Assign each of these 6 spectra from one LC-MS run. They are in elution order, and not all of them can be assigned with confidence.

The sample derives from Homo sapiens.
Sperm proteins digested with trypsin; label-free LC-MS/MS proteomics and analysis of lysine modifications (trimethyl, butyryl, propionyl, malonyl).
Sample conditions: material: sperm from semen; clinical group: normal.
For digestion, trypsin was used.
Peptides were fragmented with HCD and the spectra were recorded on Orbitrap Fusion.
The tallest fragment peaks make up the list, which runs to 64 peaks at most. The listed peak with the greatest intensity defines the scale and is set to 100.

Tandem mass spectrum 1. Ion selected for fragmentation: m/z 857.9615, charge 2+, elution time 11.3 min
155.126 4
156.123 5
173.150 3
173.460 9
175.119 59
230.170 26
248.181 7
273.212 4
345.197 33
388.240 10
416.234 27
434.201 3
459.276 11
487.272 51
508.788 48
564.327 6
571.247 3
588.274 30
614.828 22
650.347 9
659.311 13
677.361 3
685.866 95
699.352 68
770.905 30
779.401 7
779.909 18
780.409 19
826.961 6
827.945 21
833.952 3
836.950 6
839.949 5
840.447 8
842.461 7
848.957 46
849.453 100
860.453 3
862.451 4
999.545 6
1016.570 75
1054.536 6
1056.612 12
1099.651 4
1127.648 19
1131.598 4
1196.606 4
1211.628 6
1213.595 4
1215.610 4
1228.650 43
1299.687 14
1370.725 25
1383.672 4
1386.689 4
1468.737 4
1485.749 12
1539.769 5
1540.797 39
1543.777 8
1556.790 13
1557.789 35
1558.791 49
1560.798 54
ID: [TMT6plex]-N[Deamidated]AAPDK[TMT6plex]APGSGDR (prob. 99%)
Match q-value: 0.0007; Precursor neutral mass: 1713.908 Da
Marked peaks: 175.119 -> y(1); 230.170 -> intact tag; 345.197 -> b(1); 388.240 -> a(2); 416.234 -> b(2); 434.201 -> y(4); 459.276 -> a(3); 487.272 -> b(3); 508.788 -> y(8)++; 564.327 -> b(7)++; 571.247 -> y(6)-NH3; 588.274 -> y(6); 614.828 -> y(10)++; 650.347 -> y(11)++; 659.311 -> y(7); 685.866 -> y(12)++; 699.352 -> b(5); 770.905 -> b(12)++; 848.957 -> precursor-H2O++; 849.453 -> precursor-NH3++; 999.545 -> y(8)-NH3; 1016.570 -> y(8); 1056.612 -> b(6); 1099.651 -> a(7); 1127.648 -> b(7); 1131.598 -> y(9); 1211.628 -> y(10)-NH3; 1228.650 -> y(10); 1299.687 -> y(11); 1370.725 -> y(12); 1540.797 -> b(12)

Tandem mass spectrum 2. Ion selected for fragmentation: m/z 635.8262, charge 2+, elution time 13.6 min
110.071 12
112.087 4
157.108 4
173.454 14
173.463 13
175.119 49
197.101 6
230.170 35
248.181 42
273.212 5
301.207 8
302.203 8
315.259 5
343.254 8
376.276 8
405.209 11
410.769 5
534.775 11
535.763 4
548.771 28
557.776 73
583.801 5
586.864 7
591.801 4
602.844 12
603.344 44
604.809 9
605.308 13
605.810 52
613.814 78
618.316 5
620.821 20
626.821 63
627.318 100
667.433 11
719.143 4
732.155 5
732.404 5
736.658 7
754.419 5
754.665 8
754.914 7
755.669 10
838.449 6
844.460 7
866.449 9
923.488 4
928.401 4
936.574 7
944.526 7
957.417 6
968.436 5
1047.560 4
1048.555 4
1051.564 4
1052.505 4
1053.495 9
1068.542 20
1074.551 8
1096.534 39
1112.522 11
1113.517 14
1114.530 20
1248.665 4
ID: not identified
Precursor neutral mass: 1269.638 Da

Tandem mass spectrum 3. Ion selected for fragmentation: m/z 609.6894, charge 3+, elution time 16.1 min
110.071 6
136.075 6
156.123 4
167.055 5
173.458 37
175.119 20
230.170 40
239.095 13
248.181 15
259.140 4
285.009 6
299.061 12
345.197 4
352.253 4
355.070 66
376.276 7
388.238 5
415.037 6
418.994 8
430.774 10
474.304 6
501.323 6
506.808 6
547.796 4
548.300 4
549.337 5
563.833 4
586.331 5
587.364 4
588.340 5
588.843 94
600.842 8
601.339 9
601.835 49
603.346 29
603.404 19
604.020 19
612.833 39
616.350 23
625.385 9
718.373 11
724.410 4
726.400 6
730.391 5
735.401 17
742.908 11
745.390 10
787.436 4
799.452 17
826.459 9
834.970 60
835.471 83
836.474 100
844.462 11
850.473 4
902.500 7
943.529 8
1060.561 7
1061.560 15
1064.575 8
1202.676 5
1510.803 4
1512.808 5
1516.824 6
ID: [TMT6plex]-LNSGEK[TMT6plex]DVQK[TMT6plex], carrying a sodium ion in place of a proton (+21.982 Da) at an undetermined site (prob. 40%); else something unlisted (prob. 60%)
Precursor neutral mass: 1826.046 Da
Marked peaks: 230.170 -> intact tag; 376.276 -> y(1); 549.337 -> y(5)++; 603.404 -> y(3); 604.020 -> precursor-NH3+++; 612.833 -> b(7)++; 726.400 -> b(9)++; 730.391 -> b(5); 742.908 -> y(9)++

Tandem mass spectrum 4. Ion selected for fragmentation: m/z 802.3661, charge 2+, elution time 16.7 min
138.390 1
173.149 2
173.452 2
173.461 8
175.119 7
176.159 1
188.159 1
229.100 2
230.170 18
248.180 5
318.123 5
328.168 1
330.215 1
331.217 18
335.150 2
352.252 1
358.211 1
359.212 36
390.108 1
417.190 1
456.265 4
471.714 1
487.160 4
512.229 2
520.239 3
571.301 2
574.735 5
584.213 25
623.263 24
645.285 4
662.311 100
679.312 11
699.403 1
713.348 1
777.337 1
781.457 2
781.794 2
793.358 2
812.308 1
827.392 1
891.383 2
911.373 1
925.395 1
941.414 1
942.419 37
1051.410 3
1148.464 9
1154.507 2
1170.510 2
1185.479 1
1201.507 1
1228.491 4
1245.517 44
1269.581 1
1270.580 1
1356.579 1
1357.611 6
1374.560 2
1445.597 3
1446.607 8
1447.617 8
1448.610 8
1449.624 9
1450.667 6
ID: [TMT6plex]-EPPC[Carbamidomethyl]NDPMVC[Carbamidomethyl]R (prob. 99%)
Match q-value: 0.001; Precursor neutral mass: 1602.718 Da
Marked peaks: 175.119 -> y(1); 229.100 -> int(PM); 230.170 -> intact tag; 318.123 -> y(2)-NH3; 328.168 -> int(PMV); 331.217 -> a(1); 335.150 -> y(2); 359.212 -> b(1); 390.108 -> int(C[Carbamidomethyl]ND); 417.190 -> y(3)-NH3; 456.265 -> b(2); 487.160 -> int(PC[Carbamidomethyl]ND); 574.735 -> y(9)++; 584.213 -> int(PPC[Carbamidomethyl]ND); 623.263 -> y(10)++; 645.285 -> y(5)-NH3; 662.311 -> y(5); 713.348 -> b(4); 777.337 -> y(6); 793.358 -> precursor-H2O++; 827.392 -> b(5); 891.383 -> y(7); 925.395 -> b(6)-NH3; 942.419 -> b(6); 1051.410 -> y(8); 1148.464 -> y(9); 1170.510 -> b(8); 1228.491 -> y(10)-NH3; 1245.517 -> y(10); 1269.581 -> b(9); 1270.580 -> b(9) iso1

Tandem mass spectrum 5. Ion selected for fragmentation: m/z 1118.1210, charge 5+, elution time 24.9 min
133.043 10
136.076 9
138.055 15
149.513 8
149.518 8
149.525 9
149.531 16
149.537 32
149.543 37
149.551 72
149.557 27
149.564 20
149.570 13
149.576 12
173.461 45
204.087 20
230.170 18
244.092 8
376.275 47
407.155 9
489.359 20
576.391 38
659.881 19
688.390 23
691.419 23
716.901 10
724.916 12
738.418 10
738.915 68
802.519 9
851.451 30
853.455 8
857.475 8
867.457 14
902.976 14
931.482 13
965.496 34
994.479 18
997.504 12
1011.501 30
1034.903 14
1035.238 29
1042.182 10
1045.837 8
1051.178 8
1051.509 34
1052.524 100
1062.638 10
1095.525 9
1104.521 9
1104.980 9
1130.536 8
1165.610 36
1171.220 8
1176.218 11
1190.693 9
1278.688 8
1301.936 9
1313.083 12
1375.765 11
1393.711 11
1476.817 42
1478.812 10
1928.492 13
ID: [TMT6plex]-K[TMT6plex]NTPYQQGTPC[Carbamidomethyl]AGC[Carbamidomethyl]PDDC[Carbamidomethyl]DK[TMT6plex]GLC[Carbamidomethyl]TN[Deamidated]SC[Carbamidomethyl]QYQDLLSNC[Carbamidomethyl]DSLK[TMT6plex] (prob. 55%); else [TMT6plex]-K[TMT6plex]NTPYQQGTPC[Carbamidomethyl]AGC[Carbamidomethyl]PDDC[Carbamidomethyl]DK[TMT6plex]GLC[Carbamidomethyl]TNSC[Carbamidomethyl]Q[Deamidated]YQDLLSNC[Carbamidomethyl]DSLK[TMT6plex] (prob. 15%); else [TMT6plex]-K[TMT6plex]NTPYQQGTPC[Carbamidomethyl]AGC[Carbamidomethyl]PDDC[Carbamidomethyl]DK[TMT6plex]GLC[Carbamidomethyl]TNSC[Carbamidomethyl]QYQDLLSNC[Carbamidomethyl]DSLK[TMT6plex] at M+1 (prob. 10%); else [TMT6plex]-K[TMT6plex]NTPYQQGTPC[Carbamidomethyl]AGC[Carbamidomethyl]PDDC[Carbamidomethyl]DK[TMT6plex]GLC[Carbamidomethyl]TNSC[Carbamidomethyl]QYQ[Deamidated]DLLSNC[Carbamidomethyl]DSLK[TMT6plex] (prob. 10%)
The 1 Da shift has two readings: isotope or deamidation.
Precursor neutral mass: 5585.569 Da
Marked peaks (top candidate): 133.043 -> Imm-C(cam); 136.076 -> Imm-Y; 230.170 -> intact tag; 244.092 -> int(QD); 376.275 -> y(1); 407.155 -> int(YQD); 489.359 -> y(2); 576.391 -> y(3); 659.881 -> b(7)++; 688.390 -> b(8)++; 691.419 -> y(4); 738.915 -> b(9)++; 802.519 -> b(3); 851.451 -> y(5); 867.457 -> b(11)++; 902.976 -> b(12)++; 931.482 -> b(13)++; 965.496 -> y(6); 994.479 -> b(20)+++; 1011.501 -> b(14)++; 1051.178 -> b(22)+++; 1051.509 -> b(15)-NH3++; 1052.524 -> y(7); 1062.638 -> b(5); 1104.521 -> b(23)+++; 1165.610 -> y(8); 1190.693 -> b(6); 1278.688 -> y(9); 1375.765 -> b(8); 1393.711 -> y(10); 1476.817 -> b(9)

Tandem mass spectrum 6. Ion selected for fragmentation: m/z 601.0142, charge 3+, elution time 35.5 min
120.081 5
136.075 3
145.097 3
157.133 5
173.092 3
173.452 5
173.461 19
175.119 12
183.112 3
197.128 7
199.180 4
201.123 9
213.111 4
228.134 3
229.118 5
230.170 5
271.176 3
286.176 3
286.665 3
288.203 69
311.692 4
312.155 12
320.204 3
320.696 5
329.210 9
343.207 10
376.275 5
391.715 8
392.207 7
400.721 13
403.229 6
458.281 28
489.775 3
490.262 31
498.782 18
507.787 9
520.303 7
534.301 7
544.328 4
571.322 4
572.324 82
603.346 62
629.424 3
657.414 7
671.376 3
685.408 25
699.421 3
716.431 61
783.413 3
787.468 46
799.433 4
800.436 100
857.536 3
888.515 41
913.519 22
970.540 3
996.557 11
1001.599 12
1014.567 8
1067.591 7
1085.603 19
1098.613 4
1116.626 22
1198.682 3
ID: [TMT6plex]-K[Succinyl]NIDLTAIISDLR (prob. 90%)
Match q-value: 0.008; Precursor neutral mass: 1800.021 Da
Marked peaks: 145.097 -> int(TA-CO); 173.092 -> int(TA); 175.119 -> y(1); 183.112 -> int(IS-H2O); 201.123 -> int(IS); 228.134 -> int(NI); 229.118 -> int(ID); 230.170 -> intact tag; 271.176 -> y(2)-NH3; 286.176 -> int(LTA); 286.665 -> b(2)++; 288.203 -> y(2); 343.207 -> b(3)++; 391.715 -> b(4)-H2O++; 392.207 -> b(4)-NH3++; 400.721 -> b(4)++; 403.229 -> y(3); 458.281 -> b(1); 490.262 -> y(4); 498.782 -> b(6)-H2O++; 507.787 -> b(6)++; 534.301 -> b(7)-H2O++; 544.328 -> a(2); 572.324 -> b(2); 603.346 -> y(5); 657.414 -> a(3); 685.408 -> b(3); 716.431 -> y(6); 783.413 -> b(4)-NH3; 787.468 -> y(7); 800.436 -> b(4); 888.515 -> y(8); 913.519 -> b(5); 996.557 -> b(6)-H2O; 1001.599 -> y(9); 1014.567 -> b(6); 1067.591 -> b(7)-H2O; 1085.603 -> b(7); 1098.613 -> y(10)-H2O; 1116.626 -> y(10); 1198.682 -> b(8)